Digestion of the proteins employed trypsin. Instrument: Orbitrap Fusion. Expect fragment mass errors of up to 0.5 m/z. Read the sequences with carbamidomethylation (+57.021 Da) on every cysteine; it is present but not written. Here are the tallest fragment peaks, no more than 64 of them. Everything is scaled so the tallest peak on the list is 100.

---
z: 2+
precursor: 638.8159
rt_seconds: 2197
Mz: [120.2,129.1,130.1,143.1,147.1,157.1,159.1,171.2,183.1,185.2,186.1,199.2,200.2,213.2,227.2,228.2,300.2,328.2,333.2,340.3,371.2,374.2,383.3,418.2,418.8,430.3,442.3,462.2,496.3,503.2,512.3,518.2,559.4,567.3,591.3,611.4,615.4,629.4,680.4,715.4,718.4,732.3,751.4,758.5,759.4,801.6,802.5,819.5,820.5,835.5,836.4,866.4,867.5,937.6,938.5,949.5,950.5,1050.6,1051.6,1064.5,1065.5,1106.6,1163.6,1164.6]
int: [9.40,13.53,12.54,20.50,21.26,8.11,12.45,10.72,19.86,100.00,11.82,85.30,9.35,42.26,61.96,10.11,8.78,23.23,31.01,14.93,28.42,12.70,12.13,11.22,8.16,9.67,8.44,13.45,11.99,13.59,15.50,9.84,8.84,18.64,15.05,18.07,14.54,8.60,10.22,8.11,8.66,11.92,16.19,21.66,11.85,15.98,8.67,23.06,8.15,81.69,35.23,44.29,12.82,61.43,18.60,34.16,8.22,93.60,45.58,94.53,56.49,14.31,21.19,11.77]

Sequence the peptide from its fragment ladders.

Given a precursor m/z of 638.8159 and a charge of 2+, the neutral mass equals 1275.617 Da.

Starting from water plus a proton (19.018), the y series reads from the C-terminus:
y1 147.1: +128.1 = K/Q
y2 333.2: +186.1 = W
y3 462.2: +129.0 = E
y4 591.3: +129.1 = E
y6 835.5: +244.2 = a mass that would fit D + E, or F + P, or L/I + M, or M(+15.99) + P
y7 949.5: +114.0 = N
y8 1064.5: +115.0 = D
y9 1163.6: +99.1 = V
The last y ion falls 113.0 short of MH+, which corresponds to L/I

The b series goes from the N-terminus, and its starting value is a proton (1.007):
b2 213.2: +212.2 = a mass that would fit D + P, or L/I + V
b3 328.2: +115.0 = D
b4 442.3: +114.1 = N

Putting the steps together: LVDN<244.2>EEW(K/Q). This is not a full sequence. Each L may be isoleucine.

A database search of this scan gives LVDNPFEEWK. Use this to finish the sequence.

244.2 = PF (calculated 244.121)
The whole peptide comes to 1275.614 Da, against 1275.617 measured.

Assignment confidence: 99%
Assignments: 185.2 [a2], 1064.5 [y8], 835.5 [y6], 1065.5 [y8 M+1], 213.2 [b2], 836.4 [y6 M+1], 949.5 [y7], 333.2 [y2], 328.2 [b3], 147.1 [y1], 1163.6 [y9], 591.3 [y4], 129.1 [y1-H2O], 462.2 [y3], 159.1 [Imm-W], 1164.6 [y9 M+1], 418.2 [y6^2], 120.2 [Imm-F], 300.2 [a3], 442.3 [b4], 950.5 [y7 M+1]